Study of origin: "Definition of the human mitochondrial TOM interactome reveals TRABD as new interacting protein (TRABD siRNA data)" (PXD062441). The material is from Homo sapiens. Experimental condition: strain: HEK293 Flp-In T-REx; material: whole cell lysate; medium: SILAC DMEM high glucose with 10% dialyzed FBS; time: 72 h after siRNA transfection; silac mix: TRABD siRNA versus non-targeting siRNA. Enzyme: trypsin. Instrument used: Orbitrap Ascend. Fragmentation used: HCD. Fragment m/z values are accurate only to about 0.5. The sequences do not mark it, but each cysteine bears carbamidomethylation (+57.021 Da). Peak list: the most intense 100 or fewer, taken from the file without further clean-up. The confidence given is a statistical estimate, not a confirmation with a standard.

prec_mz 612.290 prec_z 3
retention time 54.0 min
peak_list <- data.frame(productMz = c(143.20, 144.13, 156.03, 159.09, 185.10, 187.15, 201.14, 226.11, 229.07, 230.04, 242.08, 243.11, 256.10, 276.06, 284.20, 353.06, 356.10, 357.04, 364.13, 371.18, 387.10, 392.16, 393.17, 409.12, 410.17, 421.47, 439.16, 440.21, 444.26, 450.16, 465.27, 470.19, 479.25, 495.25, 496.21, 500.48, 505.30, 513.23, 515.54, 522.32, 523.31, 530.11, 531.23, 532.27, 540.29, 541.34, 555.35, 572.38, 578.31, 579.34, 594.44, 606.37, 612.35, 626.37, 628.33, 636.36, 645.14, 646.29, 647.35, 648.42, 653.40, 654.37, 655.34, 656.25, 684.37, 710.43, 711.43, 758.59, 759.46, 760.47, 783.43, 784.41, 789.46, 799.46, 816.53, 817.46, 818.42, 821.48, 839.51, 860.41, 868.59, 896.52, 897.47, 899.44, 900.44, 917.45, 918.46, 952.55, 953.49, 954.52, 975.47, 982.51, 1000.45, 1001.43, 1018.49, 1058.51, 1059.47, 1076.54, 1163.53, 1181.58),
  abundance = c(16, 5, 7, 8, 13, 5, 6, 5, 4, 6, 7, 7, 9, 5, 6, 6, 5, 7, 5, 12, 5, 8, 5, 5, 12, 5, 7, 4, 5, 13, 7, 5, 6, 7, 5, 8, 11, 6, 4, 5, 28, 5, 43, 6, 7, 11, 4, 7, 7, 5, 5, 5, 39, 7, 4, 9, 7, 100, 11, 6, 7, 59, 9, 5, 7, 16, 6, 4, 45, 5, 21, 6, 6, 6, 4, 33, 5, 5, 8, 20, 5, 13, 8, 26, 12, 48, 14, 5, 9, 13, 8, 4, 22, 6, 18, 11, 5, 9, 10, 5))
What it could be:
#1 K[Label:13C(6)15N(2)]GTDIMYTGTLDCWR[Label:13C(6)15N(4)], 99%
Elemental formula: C66[13C]12H121N15[15N]6O25S2; Intensity explained: 55%; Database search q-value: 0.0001; Source protein: ADP/ATP translocase 2 (SLC25A5, P05141); Position in protein: 245-259; Residues the ladder does not order: K1-G2, T3-D4
Labelled peaks: 185.10 y1, 371.18 y2, 531.23 y3, 646.29 y4, 759.46 y5, 860.41 y6, 917.45 y7, 1018.49 y8, 1181.58 y9, 821.48 y13++, 410.17 b4, 523.31 b5, 654.37 b6, 817.46 b7, 975.47 b9, 1076.54 b10, 513.23 y3-H2O, 899.44 y7-H2O, 1000.45 y8-H2O, 1163.53 y9-H2O, 392.16 b4-H2O, 505.30 b5-H2O, 636.36 b6-H2O, 1058.51 b10-H2O, 159.09 imm. W, 532.27 y3 isotope, 647.35 y4 isotope, 655.34 b6 isotope, 760.47 y5 isotope, 818.42 b7 isotope, 900.44 y7-H2O isotope